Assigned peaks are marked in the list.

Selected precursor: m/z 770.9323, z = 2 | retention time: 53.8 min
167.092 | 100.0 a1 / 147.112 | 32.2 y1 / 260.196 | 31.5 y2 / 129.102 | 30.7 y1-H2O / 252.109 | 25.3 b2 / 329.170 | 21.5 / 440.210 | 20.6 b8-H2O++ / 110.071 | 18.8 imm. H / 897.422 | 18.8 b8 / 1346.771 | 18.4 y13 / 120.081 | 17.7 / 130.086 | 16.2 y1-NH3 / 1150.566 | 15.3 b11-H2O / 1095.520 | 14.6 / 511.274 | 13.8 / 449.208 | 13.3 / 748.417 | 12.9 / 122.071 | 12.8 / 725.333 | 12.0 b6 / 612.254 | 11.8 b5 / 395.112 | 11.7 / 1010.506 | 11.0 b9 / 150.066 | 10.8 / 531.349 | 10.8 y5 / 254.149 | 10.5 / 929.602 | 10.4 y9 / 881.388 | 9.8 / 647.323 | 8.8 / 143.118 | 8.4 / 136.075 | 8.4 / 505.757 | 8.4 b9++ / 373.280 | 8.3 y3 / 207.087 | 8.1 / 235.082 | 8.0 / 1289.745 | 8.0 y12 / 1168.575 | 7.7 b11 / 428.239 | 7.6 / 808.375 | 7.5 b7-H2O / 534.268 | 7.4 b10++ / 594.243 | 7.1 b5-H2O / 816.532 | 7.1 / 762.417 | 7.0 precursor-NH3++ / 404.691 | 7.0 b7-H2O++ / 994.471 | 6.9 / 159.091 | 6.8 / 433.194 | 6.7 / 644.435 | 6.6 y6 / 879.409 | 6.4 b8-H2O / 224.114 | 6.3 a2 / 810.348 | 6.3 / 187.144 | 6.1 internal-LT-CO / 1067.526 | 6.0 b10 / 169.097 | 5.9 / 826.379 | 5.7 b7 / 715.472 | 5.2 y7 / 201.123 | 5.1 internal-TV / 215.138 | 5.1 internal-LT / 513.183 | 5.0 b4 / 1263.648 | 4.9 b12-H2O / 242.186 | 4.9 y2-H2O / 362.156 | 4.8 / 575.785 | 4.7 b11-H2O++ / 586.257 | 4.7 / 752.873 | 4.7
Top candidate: H(+57.02)GC(+57.02)TVLTALGTILK 0.70; or (+57.02)-HGC(+57.02)TVLTALGTILK 0.15
Positional isomers that this scan does not fully resolve.
Precursor neutral mass: 1539.850 Da

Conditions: Sample details: material: liver. Protease: trypsin. MS2 fragmentation method: HCD.